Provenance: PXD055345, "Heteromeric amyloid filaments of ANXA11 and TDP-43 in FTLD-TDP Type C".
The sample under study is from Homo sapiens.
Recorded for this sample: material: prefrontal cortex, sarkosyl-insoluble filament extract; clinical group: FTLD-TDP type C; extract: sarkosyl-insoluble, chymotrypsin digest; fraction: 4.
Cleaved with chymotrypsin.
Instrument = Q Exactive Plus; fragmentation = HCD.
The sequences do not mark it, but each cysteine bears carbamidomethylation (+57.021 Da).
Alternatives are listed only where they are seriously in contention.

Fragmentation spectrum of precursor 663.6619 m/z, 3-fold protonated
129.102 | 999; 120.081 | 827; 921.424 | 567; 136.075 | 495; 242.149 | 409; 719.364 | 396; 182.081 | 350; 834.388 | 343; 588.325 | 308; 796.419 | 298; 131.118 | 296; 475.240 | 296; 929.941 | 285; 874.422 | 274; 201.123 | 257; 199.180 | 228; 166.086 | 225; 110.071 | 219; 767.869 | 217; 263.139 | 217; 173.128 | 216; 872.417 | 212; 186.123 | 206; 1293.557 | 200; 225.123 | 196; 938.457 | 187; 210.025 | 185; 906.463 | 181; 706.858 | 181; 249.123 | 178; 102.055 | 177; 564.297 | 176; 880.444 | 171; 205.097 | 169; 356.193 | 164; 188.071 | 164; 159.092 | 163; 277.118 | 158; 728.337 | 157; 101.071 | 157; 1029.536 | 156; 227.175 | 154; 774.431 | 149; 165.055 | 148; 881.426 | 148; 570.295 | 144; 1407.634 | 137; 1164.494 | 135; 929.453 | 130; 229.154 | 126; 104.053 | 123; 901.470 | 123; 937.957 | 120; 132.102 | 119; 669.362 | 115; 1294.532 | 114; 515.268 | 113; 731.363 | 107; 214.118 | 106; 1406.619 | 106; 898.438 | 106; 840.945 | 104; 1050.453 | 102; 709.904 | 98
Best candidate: IQNVKIENESDMIRNW
Estimated probability: 0.90
Molecular formula: C85H137N25O28S
Calculated monoisotopic mass: 1987.9786 Da
Mass error: -7.4 ppm
Intensity explained: 36%
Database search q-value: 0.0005
Species: Homo sapiens
Assignments:
921.424 y7
242.149 b2
719.364 y5
834.388 y6
588.325 y4
475.240 y3
929.941 y15-NH3²⁺
874.422 y14²⁺
767.869 y12²⁺
1293.557 y10
225.123 b2-NH3
938.457 y15²⁺
102.055 imm. E
205.097 y1
356.193 b3
159.092 imm. W
101.071 imm. Q
1407.634 y11 M+1
929.453 y15-H2O²⁺
104.053 imm. M
1406.619 y11
1050.453 y8